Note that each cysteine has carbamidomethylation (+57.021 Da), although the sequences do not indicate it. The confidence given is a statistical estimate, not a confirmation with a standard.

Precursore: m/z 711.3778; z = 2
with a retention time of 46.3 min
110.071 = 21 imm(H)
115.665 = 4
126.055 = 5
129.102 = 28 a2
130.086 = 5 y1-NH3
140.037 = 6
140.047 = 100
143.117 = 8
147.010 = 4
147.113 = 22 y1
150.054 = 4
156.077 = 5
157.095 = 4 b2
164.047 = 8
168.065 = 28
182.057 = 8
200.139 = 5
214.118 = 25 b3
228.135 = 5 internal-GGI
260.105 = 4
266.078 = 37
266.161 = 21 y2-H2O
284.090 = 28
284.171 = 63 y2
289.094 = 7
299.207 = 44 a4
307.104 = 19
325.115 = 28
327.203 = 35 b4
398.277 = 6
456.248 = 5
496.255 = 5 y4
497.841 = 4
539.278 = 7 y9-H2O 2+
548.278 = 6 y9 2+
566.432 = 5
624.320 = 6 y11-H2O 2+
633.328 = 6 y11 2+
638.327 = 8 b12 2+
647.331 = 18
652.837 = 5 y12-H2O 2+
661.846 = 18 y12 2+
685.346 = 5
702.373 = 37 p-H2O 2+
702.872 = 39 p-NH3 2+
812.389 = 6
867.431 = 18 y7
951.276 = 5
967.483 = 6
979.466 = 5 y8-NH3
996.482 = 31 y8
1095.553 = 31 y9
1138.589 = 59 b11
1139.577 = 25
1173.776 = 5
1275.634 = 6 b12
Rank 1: VGGIVETNRPDHK [0.99]
PTMs: none
Molecular formula: C60H100N20O20
Monoisotopic mass: 1420.7423 Da
Precursor mass error: -0.9 ppm
Matched intensity: 58%
Cleavages seen: 9 of 12
Protein: 26S proteasome non-ATPase regulatory subunit 6 (NEMVEDRAFT_v1g195005, A7SZN8)

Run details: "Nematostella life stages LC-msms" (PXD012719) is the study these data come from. The biological source of the sample is Nematostella vectensis. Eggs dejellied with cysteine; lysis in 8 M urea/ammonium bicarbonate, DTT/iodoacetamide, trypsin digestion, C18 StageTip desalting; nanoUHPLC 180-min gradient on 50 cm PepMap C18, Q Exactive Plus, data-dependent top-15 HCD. For digestion, trypsin was used. The technique used to fragment the peptides was HCD.